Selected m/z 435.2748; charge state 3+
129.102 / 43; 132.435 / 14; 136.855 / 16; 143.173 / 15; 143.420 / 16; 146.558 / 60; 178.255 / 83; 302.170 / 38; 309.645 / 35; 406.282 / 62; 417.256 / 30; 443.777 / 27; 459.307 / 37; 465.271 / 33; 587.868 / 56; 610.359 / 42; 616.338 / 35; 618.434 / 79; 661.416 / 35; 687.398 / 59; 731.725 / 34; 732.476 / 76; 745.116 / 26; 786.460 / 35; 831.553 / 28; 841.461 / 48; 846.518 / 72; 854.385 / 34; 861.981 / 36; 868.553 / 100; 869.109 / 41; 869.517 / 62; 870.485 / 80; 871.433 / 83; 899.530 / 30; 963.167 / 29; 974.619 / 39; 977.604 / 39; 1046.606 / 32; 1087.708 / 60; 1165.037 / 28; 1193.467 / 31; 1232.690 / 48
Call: KLFLVNNKISK (confidence 0.99)
PTMs: none | Molecular formula: C61H106N16O15 | Theoretical neutral mass: 1302.8024 Da | Mass error: +0.2 ppm | Intensity explained: 36% | Bonds covered: 9 of 10 | Protein match: Protein phosphatase 1 regulatory subunit 7 (PPP1R7, Q15435) | Location: 168-178
Peak assignments:
459.307,z4
687.398,z6
786.460,z7
899.530,z8
1046.606,z9
406.282,c3
618.434,c5
732.476,c6
846.518,c7
974.619,c8
1087.708,c9
587.868,c10 2+
129.102,y1-H2O

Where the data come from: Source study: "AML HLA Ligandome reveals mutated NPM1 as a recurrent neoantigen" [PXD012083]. The sample was sourced from Homo sapiens. The study profiles HLA class I and class II (HLA-DR) ligandomes of primary acute myeloid leukemia tumor samples and two AML cell lines to look for endogenous neoantigens from recurrent shared mutations such as NPM1. Thirteen patient PBMC samples were each measured three times with complementary acquisition methods on an Orbitrap Elite, and the cell lines were measured on a Fusion Lumos. Experimental condition: clinical group: acute myeloid leukemia; extract: HLA-bound peptides (immunoprecipitation). Digestion: none; peptides measured without protease treatment. Fragmentation technique: EThcD.